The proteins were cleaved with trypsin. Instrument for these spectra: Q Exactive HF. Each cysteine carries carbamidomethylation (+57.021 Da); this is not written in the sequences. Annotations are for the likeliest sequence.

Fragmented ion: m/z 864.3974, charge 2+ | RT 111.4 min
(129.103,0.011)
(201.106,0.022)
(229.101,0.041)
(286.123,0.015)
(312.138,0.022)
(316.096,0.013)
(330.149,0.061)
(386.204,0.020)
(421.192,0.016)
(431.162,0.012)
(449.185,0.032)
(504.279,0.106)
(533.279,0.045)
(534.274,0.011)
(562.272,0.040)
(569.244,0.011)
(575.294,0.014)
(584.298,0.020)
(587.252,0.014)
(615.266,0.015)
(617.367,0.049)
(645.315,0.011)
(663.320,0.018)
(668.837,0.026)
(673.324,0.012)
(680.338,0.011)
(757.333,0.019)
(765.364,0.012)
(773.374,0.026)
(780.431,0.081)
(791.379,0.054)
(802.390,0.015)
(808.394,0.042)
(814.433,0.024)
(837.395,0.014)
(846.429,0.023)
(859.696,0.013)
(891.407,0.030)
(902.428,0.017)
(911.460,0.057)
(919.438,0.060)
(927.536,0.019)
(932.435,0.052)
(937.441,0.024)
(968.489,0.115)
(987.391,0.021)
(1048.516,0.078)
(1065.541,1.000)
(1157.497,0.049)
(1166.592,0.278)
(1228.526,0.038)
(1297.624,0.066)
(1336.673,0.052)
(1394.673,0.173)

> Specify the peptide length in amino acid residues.
Residue count: 15.

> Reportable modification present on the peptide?
No reportable modification.

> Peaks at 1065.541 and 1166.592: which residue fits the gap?
Gap of 101.051 observed, consistent with residue mass 101.048 for threonine (T).

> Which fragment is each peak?
504.28 -> y4, 617.37 -> y5 +I, 780.43 -> y6 +Y, 911.46 -> y7 +M, 968.49 -> y8 +G, 1065.54 -> y9 +P, 533.28 -> y9(2+), 1166.59 -> y10 +T, 1297.62 -> y11 +M, 1394.67 -> y12 +P, 431.16 -> b4, 129.10 -> y1-H2O, 386.20 -> y3-NH3, 1048.52 -> y9-NH3, 575.29 -> y10-NH3(2+), 316.10 -> b3-H2O, 201.11 -> int(MP-CO), 229.10 -> int(MP), 286.12 -> int(PGM), 312.14 -> int(PMT-H2O), 330.15 -> int(PMT), 449.19 -> int(PGMY), 562.27 -> int(PGMYI), 615.27 -> int(PMTPGM), 663.32 -> int(PGMYIT)

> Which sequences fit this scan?
DSMPMTPGMYITQQK
Probability correct: 99%
Competing matches: none found

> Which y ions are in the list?
y4, y5, y6, y7, y8, y9, y10, y11 and y12.

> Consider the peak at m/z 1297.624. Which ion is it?
The m/z 1297.624 peak is y11, meaning the last 11 residues (MTPGMYITQQK), charge 1+.